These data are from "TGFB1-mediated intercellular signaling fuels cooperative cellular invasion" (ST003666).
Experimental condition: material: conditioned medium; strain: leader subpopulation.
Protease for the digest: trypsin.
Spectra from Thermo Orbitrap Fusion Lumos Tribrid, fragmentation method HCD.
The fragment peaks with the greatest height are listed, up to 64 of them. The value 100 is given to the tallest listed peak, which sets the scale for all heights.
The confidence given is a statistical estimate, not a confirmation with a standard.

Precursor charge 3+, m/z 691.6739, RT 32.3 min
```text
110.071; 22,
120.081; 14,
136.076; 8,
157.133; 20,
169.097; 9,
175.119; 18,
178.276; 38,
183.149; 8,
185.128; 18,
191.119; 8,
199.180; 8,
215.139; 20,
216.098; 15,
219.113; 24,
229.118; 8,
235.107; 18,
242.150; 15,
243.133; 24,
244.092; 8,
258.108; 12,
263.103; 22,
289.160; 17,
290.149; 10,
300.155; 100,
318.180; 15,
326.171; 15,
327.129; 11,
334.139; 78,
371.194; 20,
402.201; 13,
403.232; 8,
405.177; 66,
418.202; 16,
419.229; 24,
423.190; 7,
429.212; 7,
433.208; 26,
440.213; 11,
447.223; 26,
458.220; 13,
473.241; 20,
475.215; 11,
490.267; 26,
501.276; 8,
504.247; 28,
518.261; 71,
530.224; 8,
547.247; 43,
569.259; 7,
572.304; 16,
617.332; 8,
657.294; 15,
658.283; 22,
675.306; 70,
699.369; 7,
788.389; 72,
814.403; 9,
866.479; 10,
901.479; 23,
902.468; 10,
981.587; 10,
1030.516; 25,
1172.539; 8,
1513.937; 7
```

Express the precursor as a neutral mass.
2072.000 Da, found by subtracting 1.00728 from the m/z and multiplying the difference by 3.

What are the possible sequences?
LESQLQDTQELLQEENR [high]

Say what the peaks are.
788.389: y(6); 675.306: y(5); 547.247: y(4); 1030.516: y(8); 243.133: b(2); 901.479: y(7); 658.283: y(5)-NH3; 215.139: a(2); 371.194: int. QEL; 175.119: y(1); 289.160: y(2); 418.202: y(3); 657.294: y(5)-H2O; 458.220: b(4); 440.213: b(4)-H2O; 814.403: b(7); 1172.539: b(10); 530.224: y(4)-NH3; 699.369: b(6)

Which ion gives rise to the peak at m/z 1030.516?
The signal at m/z 1030.516 is annotated y(8): the last 8 residues (ELLQEENR), charge 1+.

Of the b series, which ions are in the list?
b2, b4, b6, b7 and b10.